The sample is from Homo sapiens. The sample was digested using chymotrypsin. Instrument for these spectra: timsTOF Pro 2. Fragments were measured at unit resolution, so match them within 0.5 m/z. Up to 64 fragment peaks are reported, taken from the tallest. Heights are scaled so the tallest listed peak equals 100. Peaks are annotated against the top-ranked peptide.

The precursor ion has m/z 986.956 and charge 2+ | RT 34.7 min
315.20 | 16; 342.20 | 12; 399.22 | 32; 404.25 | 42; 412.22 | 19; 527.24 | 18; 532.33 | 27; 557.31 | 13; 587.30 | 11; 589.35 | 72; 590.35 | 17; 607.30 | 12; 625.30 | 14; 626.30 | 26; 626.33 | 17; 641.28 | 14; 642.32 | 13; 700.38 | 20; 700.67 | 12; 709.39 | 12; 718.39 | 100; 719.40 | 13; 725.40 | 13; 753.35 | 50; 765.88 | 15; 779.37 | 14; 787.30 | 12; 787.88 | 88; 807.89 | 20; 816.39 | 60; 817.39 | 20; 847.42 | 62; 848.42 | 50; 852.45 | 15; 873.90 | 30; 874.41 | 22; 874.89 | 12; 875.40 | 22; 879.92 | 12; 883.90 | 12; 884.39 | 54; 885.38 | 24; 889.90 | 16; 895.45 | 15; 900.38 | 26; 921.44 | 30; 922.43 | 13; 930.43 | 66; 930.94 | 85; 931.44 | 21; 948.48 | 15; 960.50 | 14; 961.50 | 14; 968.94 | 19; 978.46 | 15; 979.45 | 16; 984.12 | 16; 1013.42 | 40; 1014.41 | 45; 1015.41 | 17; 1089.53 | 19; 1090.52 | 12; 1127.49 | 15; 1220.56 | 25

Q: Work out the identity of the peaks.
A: {"404.25": "y5", "532.33": "y6 +K", "589.35": "y7 +G", "718.39": "y8 +E", "847.42": "y9 +E", "960.50": "y10 +L", "1089.53": "y11 +E", "1220.56": "y12 +M", "787.88": "y15(2+) +PEQ", "816.39": "y16(2+) +G", "873.90": "y17(2+) +D", "930.43": "y18(2+) +L", "342.20": "b3 +(ac)-ALD", "399.22": "b4 +G", "625.30": "b6 +PE", "753.35": "b7 +Q", "884.39": "b8 +M", "1013.42": "b9 +E", "315.20": "y4-18", "700.38": "y8-18", "607.30": "b6-18", "725.40": "a7", "921.44": "b18(2+) or y18-18(2+)", "590.35": "y7 M+1", "719.40": "y8 M+1", "885.38": "b8 M+1", "1090.52": "y11 M+1"}

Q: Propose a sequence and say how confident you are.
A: (ac)-ALDGPEQMELEEGKAGSGL (confidence 99%)

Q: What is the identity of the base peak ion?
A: mz=718.39; ion=y8; description=the last 8 residues (EGKAGSGL), charge 1+

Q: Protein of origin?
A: 26S proteasome regulatory subunit 8 (PSMC5, P62195), residues 2 to 20.

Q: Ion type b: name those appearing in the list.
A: b3, b4, b6, b7, b8 and b9.